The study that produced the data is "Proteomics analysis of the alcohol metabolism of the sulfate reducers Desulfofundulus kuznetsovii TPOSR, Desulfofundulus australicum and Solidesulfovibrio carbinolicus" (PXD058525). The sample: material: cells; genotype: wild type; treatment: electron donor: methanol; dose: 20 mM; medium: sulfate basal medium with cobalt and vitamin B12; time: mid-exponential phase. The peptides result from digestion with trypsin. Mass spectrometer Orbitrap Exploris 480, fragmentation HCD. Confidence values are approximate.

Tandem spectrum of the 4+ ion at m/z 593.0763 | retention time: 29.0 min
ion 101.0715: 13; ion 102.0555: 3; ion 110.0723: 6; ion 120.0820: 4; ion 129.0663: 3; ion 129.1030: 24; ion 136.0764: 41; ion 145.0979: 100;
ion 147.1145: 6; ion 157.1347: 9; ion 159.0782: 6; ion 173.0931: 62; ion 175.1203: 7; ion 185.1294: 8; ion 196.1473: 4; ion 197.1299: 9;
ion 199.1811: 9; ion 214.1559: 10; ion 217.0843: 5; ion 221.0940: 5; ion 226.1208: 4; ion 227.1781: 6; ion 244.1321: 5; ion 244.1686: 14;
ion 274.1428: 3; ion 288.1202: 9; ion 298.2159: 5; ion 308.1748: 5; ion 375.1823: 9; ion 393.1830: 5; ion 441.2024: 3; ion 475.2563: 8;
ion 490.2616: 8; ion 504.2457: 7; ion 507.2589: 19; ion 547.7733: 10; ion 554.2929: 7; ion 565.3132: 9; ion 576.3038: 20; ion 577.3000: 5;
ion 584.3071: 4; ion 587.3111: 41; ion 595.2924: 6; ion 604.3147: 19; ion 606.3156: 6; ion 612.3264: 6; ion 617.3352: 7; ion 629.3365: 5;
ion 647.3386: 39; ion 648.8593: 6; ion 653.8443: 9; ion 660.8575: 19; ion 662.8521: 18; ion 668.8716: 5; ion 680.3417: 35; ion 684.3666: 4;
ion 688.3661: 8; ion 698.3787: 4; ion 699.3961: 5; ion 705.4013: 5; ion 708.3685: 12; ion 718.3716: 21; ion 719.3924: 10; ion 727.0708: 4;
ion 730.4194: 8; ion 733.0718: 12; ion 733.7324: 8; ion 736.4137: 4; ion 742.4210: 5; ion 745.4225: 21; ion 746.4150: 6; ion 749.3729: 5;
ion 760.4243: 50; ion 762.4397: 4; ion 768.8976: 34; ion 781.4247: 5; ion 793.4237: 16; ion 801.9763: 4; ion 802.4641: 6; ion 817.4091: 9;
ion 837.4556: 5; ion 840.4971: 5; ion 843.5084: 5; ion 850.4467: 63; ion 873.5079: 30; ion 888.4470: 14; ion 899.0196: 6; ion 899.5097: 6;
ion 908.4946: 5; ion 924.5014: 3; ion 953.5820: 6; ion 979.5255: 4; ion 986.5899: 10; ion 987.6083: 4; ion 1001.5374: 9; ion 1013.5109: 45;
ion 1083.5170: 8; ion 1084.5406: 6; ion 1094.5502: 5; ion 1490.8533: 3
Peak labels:
y1 147.1145
y2 244.1686
y5 475.2563
y6 576.3038
y7 647.3386
y8 760.4243
y9 873.5079
y10 986.5899
y14(2+) 745.4225
y15(2+) 801.9763
y17(2+) 899.0196
y20(3+) 699.3961
y21(3+) 733.0718
b2 173.0931
b3 274.1428
y1-H2O 129.1030
y7-H2O 629.3365
y8-H2O 742.4210
y14-H2O(2+) 736.4137
b8-H2O 749.3729
b8-H2O(2+) 375.1823
a2 145.0979
TGE internal 288.1202
IGH internal 308.1748
PYDK internal 504.2457
PYDKL internal 617.3352
PYDKLI internal 730.4194
E immonium 102.0555
H immonium 110.0723
Y immonium 136.0764
Proposed peptides:
- TATGEIGHLPYDKLIIATGSSPK - 0.99
Modifications: none
Monoisotopic mass: 2368.2638 Da
Bond coverage: 13 of 22
Protein: Pyridine nucleotide-disulfide oxidoreductase (C3Y92_12115, A0A4P6HL50)
Protein positions: 104-126
Neutral mass: 2368.276 Da
Residues the ladder does not order: T1-A2, G4-I6, G7-H8, P10-K13, G19-S21
Probable co-eluting peptide: AILAEAEEIAR (2+, m/z 593.33): y1 175.1203, b2 185.1294, b3 298.2159, y6 688.3661, b7 698.3787, y7 817.4091, y8 888.4470, y9 1001.5374